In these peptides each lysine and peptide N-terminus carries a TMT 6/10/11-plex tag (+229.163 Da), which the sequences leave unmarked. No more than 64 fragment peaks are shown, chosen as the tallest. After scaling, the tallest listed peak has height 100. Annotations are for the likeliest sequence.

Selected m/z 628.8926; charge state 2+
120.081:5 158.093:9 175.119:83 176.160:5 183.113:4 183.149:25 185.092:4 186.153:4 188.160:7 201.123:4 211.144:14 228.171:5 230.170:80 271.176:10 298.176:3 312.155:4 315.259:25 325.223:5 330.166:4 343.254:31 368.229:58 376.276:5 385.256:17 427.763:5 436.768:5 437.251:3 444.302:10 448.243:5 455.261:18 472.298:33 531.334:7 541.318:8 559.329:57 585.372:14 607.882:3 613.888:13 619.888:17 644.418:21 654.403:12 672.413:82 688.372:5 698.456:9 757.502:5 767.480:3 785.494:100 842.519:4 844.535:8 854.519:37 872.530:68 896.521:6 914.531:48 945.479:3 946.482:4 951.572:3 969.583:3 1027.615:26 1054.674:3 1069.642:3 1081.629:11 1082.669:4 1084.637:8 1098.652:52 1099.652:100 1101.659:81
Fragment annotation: y(1) +R (175.119), y(3) +PI (385.256), y(5) +LS (585.372), y(6) +I (698.456), y(8) +ES (914.531), b(1) +L (343.254), b(2) +E (472.298), b(3) +S (559.329), b(4) +I (672.413), b(5) +L (785.494), b(6) +S (872.530), b(7) +P (969.583), b(8) +I (1082.669), y(1)-NH3 (158.093), y(2)-NH3 (271.176), y(3)-NH3 (368.229), y(4)-NH3 (455.261), y(8)-H2O (896.521), b(3)-H2O (541.318), b(4)-H2O (654.403), b(5)-H2O (767.480), b(6)-H2O (854.519), b(7)-H2O (951.572), a(1) (315.259), a(2) (444.302), a(3) (531.334), a(4) (644.418), a(5) (757.502), a(6) (844.535), a(8) (1054.674), precursor-H2O++ (619.888), SI-H2O internal (183.113), PI-CO internal (183.149), SP internal (185.092), SI internal (201.123), PI internal (211.144), LSP internal (298.176), ESI-H2O internal (312.155), ESI internal (330.166), whole tag (230.170)
Ranking:
* LESILSPIR	secure
Matched intensity: 72%; Cleavages seen: 8 of 8; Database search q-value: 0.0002; Taxon: Drosophila melanogaster; Residues the ladder does not order: none

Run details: The sample material stems from Drosophila melanogaster. Proteins were cut into peptides with trypsin. The mass spectrometer used was Orbitrap Fusion, with HCD as the fragmentation method.